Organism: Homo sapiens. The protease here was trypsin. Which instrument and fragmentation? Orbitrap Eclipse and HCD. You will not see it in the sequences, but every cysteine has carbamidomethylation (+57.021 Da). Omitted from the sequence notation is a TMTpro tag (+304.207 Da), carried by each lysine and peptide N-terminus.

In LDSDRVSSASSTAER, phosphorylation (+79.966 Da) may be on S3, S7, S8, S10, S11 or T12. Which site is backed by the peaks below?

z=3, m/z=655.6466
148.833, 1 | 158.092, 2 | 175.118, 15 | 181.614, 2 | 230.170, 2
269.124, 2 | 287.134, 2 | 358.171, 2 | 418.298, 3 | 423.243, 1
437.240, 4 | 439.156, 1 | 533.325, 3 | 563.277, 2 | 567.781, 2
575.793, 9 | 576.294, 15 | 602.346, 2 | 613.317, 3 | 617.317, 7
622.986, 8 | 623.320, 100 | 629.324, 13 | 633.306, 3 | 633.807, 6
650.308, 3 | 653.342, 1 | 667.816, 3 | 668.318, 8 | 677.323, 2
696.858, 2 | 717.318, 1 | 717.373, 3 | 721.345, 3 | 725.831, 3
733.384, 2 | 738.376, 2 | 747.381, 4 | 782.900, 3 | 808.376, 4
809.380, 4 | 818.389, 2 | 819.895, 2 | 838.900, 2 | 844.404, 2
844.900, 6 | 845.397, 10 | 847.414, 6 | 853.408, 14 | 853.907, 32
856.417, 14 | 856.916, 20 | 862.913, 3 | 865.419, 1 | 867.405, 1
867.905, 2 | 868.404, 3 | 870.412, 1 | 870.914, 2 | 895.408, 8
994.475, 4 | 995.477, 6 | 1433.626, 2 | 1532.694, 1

Assigned site S3: LDS[+79.9663]DRVSSASSTAER. When tested against y11^2 at 575.793, y9 at 895.408 and y10 at 994.475, the placement at S3 holds and the placement at S7 does not. Ion evidence (y11^2 at 575.793, y9 at 895.408 and y10 at 994.475) fits S3, not S8. The observation of y11^2 at 575.793, y9 at 895.408 and y10 at 994.475 is consistent with S3 and inconsistent with S10.

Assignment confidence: 99%
Fragment ions:
  158.09 y1-NH3
  175.12 y1
  287.13 y2-NH3
  358.17 y3-NH3
  418.30 b1
  437.24 b5-H3PO4^2
  533.33 b2
  563.28 y5
  575.79 y11^2
  602.35 b3-H3PO4
  622.99 parent-H3PO4^3
  633.31 y12^2
  650.31 y6
  667.82 y13-H3PO4^2
  717.37 b4-H3PO4
  721.35 y7
  808.38 y8
  895.41 y9
  994.48 y10